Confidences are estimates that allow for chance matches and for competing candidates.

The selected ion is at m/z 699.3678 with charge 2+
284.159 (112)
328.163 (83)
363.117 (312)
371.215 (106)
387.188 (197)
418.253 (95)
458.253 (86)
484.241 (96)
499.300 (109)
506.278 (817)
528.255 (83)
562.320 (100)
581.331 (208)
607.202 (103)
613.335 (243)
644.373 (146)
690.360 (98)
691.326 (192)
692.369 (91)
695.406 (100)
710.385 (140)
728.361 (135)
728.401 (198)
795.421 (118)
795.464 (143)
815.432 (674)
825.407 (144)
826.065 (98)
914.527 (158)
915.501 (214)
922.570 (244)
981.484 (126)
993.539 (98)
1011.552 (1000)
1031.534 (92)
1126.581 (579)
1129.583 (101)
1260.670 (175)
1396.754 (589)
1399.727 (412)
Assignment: SAIDPVSFSLYAK
Estimated confidence: firm, 99%
Error: -2.0 ppm
Intensity explained: 48%
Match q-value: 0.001
Organism: Caulobacter vibrioides
Observed mass: 1396.721 Da
Stretches of unproven order: S1-I3, S9-K13
Ions assigned: 1011.55 is y9, 506.28 is y9^2, 815.43 is y7, 1126.58 is y10, 581.33 is y5, 728.40 is y6, 387.19 is b4, 710.39 is y6-18, 284.16 is int(PVS), 690.36 is prec-18^2, 993.54 is y9-18, 484.24 is b5

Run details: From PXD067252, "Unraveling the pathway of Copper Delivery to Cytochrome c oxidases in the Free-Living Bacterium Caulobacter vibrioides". The sample was taken from Caulobacter vibrioides NA1000. The sample: strain: NA1000; material: whole cells. Proteolysis was carried out with trypsin. Spectra were acquired on timsTOF Pro.